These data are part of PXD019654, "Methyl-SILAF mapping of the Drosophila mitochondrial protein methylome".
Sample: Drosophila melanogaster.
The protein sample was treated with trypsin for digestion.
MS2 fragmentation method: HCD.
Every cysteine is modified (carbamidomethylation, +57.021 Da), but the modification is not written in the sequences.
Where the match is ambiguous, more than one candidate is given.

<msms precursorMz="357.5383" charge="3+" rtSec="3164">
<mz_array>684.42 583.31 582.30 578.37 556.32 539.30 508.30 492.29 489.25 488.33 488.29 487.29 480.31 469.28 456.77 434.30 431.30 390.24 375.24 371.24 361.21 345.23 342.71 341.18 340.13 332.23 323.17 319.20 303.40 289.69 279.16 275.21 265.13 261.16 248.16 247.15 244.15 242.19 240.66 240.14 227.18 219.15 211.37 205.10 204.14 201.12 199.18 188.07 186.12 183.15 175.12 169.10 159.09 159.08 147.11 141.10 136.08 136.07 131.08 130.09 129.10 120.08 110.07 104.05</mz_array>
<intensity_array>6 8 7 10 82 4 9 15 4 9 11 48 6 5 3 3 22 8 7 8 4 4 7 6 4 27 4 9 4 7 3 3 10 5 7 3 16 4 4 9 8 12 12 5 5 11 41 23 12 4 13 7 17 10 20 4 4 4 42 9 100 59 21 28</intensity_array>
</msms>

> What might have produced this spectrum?
SADLKPNGIR
P(correct): 99%

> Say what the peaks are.
y5 (556.32); a2 (131.08); y1 (175.12); b2 (159.08); y6^2+ (342.71); y6 (684.42); y5-NH3 (539.30); y3 (345.23); y8^2+ (456.77)

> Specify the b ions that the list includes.
b2.

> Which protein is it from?
Pyruvate carboxylase (Pcb, Q0E9E2), residues 1084 to 1093; it is shared, with other genes numbering 1.